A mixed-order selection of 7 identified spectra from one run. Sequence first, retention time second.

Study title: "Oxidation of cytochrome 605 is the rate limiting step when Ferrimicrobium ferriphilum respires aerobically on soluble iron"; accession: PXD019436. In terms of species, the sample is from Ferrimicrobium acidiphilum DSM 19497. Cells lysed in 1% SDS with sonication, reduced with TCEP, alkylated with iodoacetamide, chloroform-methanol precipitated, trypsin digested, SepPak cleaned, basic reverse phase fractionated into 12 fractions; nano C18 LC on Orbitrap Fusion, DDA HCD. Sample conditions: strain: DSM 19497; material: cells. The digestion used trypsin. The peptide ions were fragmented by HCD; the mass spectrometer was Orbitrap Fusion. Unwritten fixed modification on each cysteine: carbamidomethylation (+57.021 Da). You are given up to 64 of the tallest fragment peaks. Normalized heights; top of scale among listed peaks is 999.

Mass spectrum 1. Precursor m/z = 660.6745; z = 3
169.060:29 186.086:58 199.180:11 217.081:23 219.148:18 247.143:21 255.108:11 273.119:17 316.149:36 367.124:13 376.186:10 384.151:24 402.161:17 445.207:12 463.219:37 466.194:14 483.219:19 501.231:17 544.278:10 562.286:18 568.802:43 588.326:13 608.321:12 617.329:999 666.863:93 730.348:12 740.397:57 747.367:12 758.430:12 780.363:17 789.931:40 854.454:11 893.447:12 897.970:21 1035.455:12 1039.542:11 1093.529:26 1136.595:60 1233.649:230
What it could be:
1) GQSEVFVPPSGHVAGVWAR (prob. 0.99)
Assignments: 169.060 b2-NH3, 186.086 b2, 217.081 int SE, 219.148 int VF-CO, 247.143 int VF, 255.108 b3-H2O, 273.119 b3, 316.149 int SEV, 376.186 int EVF, 384.151 b4-H2O, 402.161 b4, 463.219 int SEVF, 483.219 b5-H2O, 501.231 b5, 568.802 y11^2+, 588.326 y5, 608.321 y12-H2O^2+, 617.329 y12^2+, 666.863 y13^2+, 740.397 y14^2+, 747.367 b7, 758.430 y7, 789.931 y15^2+, 854.454 y16^2+, 897.970 y17^2+, 1039.542 y10, 1136.595 y11, 1233.649 y12
Recorded at 31.1 min

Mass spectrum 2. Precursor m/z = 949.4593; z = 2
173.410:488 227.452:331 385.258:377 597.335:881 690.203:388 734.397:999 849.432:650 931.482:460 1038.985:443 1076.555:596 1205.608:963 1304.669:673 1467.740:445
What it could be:
1) AMVEYVQ[+0.9840]QVDHPDLPR (prob. 0.98)
Assignments: 385.258 y3, 597.335 y5, 734.397 y6, 849.432 y7, 931.482 y8-NH3, 1076.555 y9, 1205.608 y10, 1304.669 y11, 1467.740 y12
Recorded at 31.8 min

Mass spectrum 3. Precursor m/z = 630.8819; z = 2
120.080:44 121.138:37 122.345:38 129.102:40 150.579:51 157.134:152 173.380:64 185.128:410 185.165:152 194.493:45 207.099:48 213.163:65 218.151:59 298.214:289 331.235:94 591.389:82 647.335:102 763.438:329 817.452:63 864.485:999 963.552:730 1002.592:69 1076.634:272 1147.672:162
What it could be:
1) IAIVTGDFLLAK (prob. 0.99)
Assignments: 120.080 Imm-F, 129.102 y1-H2O, 157.134 a2, 185.128 b2, 218.151 y2, 298.214 b3, 331.235 y3, 591.389 y5, 763.438 y7, 817.452 b8, 864.485 y8, 963.552 y9, 1076.634 y10, 1147.672 y11
Recorded at 41.7 min

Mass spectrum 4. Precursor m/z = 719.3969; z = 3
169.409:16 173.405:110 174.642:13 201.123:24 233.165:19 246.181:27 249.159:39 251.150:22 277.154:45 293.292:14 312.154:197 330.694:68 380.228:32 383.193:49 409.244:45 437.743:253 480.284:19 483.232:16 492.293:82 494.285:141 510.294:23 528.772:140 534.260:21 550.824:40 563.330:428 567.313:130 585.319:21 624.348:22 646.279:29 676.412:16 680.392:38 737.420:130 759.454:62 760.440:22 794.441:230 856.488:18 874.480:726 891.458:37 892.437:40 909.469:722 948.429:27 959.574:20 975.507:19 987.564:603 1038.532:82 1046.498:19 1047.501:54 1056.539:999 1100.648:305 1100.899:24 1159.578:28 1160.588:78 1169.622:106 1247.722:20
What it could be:
1) HILQAPVDLLFN[+0.9840]GGIGTYVK (prob. 0.99)
Assignments: 246.181 y2, 251.150 b2, 312.154 int PVD, 330.694 b6^2+, 380.228 b7^2+, 383.193 int APVD, 409.244 y3, 437.743 b8^2+, 492.293 b4, 494.285 b9^2+, 510.294 y4, 528.772 y10^2+, 550.824 b10^2+, 563.330 b5, 567.313 y5, 585.319 y11^2+, 680.392 y6, 737.420 y7, 759.454 b7, 794.441 y8, 874.480 b8, 891.458 y9-H2O, 892.437 y9-NH3, 909.469 y9, 959.574 a9, 987.564 b9, 1038.532 y10-H2O, 1056.539 y10, 1100.648 b10, 1169.622 y11, 1247.722 b11
Recorded at 43.7 min

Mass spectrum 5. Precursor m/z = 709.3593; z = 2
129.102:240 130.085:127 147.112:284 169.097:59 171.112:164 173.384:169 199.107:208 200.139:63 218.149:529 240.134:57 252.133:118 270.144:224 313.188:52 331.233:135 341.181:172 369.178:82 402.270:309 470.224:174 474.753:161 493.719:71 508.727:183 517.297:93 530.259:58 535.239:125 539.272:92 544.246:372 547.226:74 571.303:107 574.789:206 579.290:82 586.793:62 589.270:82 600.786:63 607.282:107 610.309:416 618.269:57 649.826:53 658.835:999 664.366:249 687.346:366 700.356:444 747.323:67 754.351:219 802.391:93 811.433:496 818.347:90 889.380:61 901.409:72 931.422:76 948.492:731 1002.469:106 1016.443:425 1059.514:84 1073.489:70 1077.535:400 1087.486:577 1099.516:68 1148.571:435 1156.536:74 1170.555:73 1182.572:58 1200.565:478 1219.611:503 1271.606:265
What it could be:
1) TPAAQ[+0.9840]HFFDALAK (prob. 0.99)
Assignments: 129.102 y1-H2O, 130.085 y1-NH3, 147.112 y1, 169.097 int PA, 171.112 a2, 199.107 b2, 200.139 y2-H2O, 218.149 y2, 240.134 int PAA, 252.133 b3-H2O, 270.144 b3, 313.188 a4, 331.233 y3, 341.181 b4, 369.178 int PAAQ[+0.9840], 402.270 y4, 470.224 b5, 474.753 y8^2+, 508.727 b9^2+, 517.297 y5, 535.239 b10-H2O^2+, 539.272 y9^2+, 544.246 b10^2+, 547.226 int HFFD, 574.789 y10^2+, 579.290 a6, 589.270 b6-H2O, 600.786 b11^2+, 607.282 b6, 610.309 y11^2+, 649.826 y12-H2O^2+, 658.835 y12^2+, 664.366 y6, 700.356 precursor-H2O^2+, 754.351 b7, 811.433 y7, 948.492 y8, 1016.443 b9, 1077.535 y9, 1087.486 b10, 1148.571 y10, 1200.565 b11, 1219.611 y11, 1271.606 b12
Recorded at 32.3 min

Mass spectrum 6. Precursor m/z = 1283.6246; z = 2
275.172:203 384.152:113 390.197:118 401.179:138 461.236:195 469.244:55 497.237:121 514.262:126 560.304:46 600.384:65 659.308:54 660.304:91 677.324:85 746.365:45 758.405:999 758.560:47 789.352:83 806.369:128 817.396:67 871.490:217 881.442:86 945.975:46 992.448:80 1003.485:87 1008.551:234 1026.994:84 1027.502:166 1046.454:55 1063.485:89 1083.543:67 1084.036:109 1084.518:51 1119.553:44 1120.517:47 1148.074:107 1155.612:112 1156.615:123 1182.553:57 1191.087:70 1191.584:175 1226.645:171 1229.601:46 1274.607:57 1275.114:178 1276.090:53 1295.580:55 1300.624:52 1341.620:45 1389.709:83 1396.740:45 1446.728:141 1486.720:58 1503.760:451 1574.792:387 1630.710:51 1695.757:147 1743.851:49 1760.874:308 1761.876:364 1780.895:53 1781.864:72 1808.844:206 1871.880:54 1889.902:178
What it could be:
1) NASGALYEWAGGYAFHLPTVADAGK (prob. 0.99)
Assignments: 275.172 y3, 384.152 b5-NH3, 390.197 y4, 401.179 b5, 461.236 y5, 497.237 b6-NH3, 514.262 b6, 560.304 y6, 659.308 b7-H2O, 660.304 b7-NH3, 677.324 b7, 758.405 y8, 806.369 b8, 871.490 y9, 992.448 b9, 1008.551 y10, 1026.994 y19^2+, 1027.502 y19^2+ iso1, 1046.454 b10-NH3, 1063.485 b10, 1083.543 y20^2+, 1084.036 y20^2+ iso1, 1120.517 b11, 1155.612 y11, 1156.615 y11 iso1, 1191.087 y23^2+, 1191.584 y23^2+ iso1, 1226.645 y12, 1274.607 precursor-H2O^2+, 1275.114 precursor-NH3^2+, 1389.709 y13, 1446.728 y14, 1486.720 y15-NH3, 1503.760 y15, 1574.792 y16, 1695.757 b16, 1743.851 y17-NH3, 1760.874 y17, 1761.876 y17 iso1, 1808.844 b17, 1889.902 y18
Recorded at 43.4 min

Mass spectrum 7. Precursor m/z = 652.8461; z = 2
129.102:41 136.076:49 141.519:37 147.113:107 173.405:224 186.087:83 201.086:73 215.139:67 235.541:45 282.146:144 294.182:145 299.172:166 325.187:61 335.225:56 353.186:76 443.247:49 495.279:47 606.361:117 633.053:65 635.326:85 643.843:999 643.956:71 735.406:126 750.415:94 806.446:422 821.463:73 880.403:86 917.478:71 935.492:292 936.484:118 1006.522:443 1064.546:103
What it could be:
1) QGLAEAQ[+0.9840]QALFK (prob. 0.95)
Assignments: 129.102 y1-H2O, 147.113 y1, 186.087 b2, 201.086 int AE, 282.146 b3-NH3, 294.182 y2, 299.172 b3, 353.186 b4-NH3, 606.361 y5, 643.843 precursor-H2O^2+, 735.406 y6, 806.446 y7, 917.478 y8-H2O, 935.492 y8, 1006.522 y9
Recorded at 34.7 min